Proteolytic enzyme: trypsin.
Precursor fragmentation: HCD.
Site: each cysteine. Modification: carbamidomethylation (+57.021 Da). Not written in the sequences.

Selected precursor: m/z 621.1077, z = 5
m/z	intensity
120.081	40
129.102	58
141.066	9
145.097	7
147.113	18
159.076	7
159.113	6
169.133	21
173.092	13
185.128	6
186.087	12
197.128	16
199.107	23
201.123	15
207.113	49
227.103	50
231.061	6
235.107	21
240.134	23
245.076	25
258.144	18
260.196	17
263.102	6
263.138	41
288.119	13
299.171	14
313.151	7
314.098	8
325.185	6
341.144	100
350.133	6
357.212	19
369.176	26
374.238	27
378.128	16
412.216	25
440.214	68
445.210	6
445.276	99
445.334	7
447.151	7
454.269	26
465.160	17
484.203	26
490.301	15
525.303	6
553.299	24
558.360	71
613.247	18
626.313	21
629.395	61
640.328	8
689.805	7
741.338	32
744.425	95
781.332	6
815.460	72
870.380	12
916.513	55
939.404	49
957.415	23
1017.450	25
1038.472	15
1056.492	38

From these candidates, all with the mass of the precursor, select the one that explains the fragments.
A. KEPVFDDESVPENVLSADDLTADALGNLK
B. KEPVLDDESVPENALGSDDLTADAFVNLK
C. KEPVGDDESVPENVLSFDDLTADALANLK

Answer: C

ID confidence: 0.99
Annotation:
mz,ion
341.144,int. PEN
445.276,y4
744.425,y7
815.460,y8
558.360,y5
440.214,int. VPEN
629.395,y6
129.102,y1-H2O
916.513,y9
227.103,int. EP
207.113,int. SF-CO
939.404,b9-H2O
120.081,imm F
1056.492,b10
741.338,b7
374.238,y3
454.269,b4
484.203,int. PVGDD
369.176,int. PVGD
245.076,int. DE
553.299,int. PENVL
240.134,b2-H2O
957.415,b9
199.107,int. EP-CO
626.313,b6
169.133,int. PV-CO
235.107,int. SF
357.212,y3-NH3
258.144,b2
613.247,int. PVGDDE
147.113,y1
260.196,y2
465.160,int. SFDD
197.128,int. PV
378.128,int. FDD
1038.472,b10-H2O
201.123,int. LS
299.171,int. LAN
288.119,int. TAD
173.092,int. TA
186.087,int. AN
870.380,b8
640.328,int. PENVLS
689.805,b13-H2O 2+
145.097,int. TA-CO
350.133,int. SFD
263.102,int. FD
185.128,int. AL
231.061,int. DD